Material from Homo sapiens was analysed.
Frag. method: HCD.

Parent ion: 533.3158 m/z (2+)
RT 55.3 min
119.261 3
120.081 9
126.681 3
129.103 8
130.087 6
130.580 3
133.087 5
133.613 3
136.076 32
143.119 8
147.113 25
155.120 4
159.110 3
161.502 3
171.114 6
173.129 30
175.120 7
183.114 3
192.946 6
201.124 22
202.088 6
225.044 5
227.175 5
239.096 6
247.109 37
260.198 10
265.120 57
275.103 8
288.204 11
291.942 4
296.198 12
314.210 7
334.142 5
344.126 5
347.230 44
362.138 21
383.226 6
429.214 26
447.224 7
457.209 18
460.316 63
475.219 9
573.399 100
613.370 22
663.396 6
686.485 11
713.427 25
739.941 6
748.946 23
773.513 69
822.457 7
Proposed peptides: {"EYSLLLSIK": 0.99}
Mods: none | Molecular formula: C50H84N10O15 | Theoretical neutral mass: 1064.6118 Da | Precursor error: +5.0 ppm | From protein: Keratin, type I cytoskeletal 9 (KRT9, P35527) | Protein positions: 436-444 | Species: Homo sapiens | Measured neutral mass: 1064.617 Da | Order not shown by the fragments: E1-Y2
Fragment matches:
m/z 147.113: y1+ +K
m/z 260.198: y2+ +I
m/z 347.230: y3+ +S
m/z 460.316: y4+ +L
m/z 573.399: y5+ +L
m/z 686.485: y6+ +L
m/z 773.513: y7+ +S
m/z 129.103: y1-H2O+
m/z 130.087: y1-NH3+
m/z 275.103: b2-H2O+
m/z 362.138: b3-H2O+
m/z 475.219: b4-H2O+
m/z 265.120: a2+
m/z 173.129: internal SL-CO
m/z 183.114: internal SL-H2O
m/z 201.124: internal SL
m/z 227.175: internal LL
m/z 296.198: internal SLL-H2O
m/z 314.210: internal SLL
m/z 136.076: immonium Y